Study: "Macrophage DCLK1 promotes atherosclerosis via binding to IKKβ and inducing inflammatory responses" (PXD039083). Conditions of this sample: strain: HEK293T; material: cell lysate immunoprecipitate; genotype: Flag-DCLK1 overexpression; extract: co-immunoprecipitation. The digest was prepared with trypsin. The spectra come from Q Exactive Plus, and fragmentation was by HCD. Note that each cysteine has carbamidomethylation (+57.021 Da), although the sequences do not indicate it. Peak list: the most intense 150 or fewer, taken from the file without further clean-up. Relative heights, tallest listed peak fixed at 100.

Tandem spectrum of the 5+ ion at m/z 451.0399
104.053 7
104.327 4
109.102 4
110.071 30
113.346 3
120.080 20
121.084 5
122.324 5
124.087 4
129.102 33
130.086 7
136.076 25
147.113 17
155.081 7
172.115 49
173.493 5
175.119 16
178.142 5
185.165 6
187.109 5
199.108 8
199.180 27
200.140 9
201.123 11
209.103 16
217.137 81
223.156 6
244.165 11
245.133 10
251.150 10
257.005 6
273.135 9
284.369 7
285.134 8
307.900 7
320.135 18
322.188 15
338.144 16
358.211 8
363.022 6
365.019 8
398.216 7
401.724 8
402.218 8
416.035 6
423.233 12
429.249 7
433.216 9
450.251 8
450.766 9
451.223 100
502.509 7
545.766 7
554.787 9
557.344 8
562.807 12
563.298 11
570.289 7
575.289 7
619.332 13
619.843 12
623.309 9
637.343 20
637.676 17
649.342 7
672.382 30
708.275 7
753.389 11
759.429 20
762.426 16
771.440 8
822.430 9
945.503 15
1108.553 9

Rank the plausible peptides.
MIPPGIHFLHYSSVDKANPK - confident, 99%

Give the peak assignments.
147.113 y1; 244.165 y2; 358.211 y3; 429.249 y4; 557.344 y5; 672.382 y6; 771.440 y7; 945.503 y9; 1108.553 y10; 554.787 y10^2; 623.309 y11^2; 753.389 y13^2; 637.343 y17^3; 402.218 y18^5; 245.133 b2; 129.102 y1-H2O; 130.086 y1-NH3; 563.298 b10-H2O^2; 217.137 a2; 104.053 imm. M; 110.071 imm. H; 120.080 imm. F; 136.076 imm. Y; 121.084 imm. F iso1; 637.676 y17^3 iso1